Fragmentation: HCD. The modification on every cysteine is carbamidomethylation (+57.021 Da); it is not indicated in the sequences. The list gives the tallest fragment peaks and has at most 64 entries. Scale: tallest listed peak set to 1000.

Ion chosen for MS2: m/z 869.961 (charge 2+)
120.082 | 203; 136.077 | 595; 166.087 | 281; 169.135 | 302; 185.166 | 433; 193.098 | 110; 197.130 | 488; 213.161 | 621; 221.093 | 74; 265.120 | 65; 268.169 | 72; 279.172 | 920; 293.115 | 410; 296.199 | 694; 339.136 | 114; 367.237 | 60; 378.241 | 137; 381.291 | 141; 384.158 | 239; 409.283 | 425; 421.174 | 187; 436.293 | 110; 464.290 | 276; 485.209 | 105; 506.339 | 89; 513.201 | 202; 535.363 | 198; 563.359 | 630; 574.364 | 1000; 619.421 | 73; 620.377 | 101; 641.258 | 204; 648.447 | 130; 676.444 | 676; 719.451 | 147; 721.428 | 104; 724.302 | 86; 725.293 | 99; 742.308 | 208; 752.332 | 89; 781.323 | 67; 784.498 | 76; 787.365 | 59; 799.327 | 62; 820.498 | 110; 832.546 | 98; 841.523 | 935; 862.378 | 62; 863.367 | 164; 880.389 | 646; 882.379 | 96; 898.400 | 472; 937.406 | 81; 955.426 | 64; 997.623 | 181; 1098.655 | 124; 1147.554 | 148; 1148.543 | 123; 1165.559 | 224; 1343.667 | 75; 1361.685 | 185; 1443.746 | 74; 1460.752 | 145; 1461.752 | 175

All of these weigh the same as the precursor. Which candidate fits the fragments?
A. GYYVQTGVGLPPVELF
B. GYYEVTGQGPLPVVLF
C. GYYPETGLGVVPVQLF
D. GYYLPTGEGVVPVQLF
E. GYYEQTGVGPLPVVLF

E
The b and y ion matches total 5 for A, 14 for B, 5 for C, 5 for D and 19 for E.

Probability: 0.99
Identified fragments: y1 (166.087) | y2 (279.172) | y3 (378.241) | y5 (574.364) | y7 (784.498) | y8 (841.523) | y10 (997.623) | y11 (1098.655) | b2 (221.093) | b3 (384.158) | b4 (513.201) | b5 (641.258) | b6 (742.308) | b7 (799.327) | b8 (898.400) | b9 (955.426) | b11 (1165.559) | b13 (1361.685) | b14 (1460.752) | b6-H2O (724.302) | b7-H2O (781.323) | b8-H2O (880.389) | b9-H2O (937.406) | b11-H2O (1147.554) | b11-NH3 (1148.543) | b13-H2O (1343.667) | a2 (193.098) | a4 (485.209) | int(PV-CO) (169.135) | int(VL-CO) (185.166) | int(PV) (197.130) | int(VL) (213.161) | int(YE-CO) (265.120) | int(GPL) (268.169) | int(YE) (293.115) | int(PVV) (296.199) | int(VGPL) (367.237) | int(LPVV) (409.283) | int(YEQ) (421.174) | int(PLPVV) (506.339) | int(PLPVVL) (619.421) | immonium F (120.082) | immonium Y (136.077) | b14 iso1 (1461.752)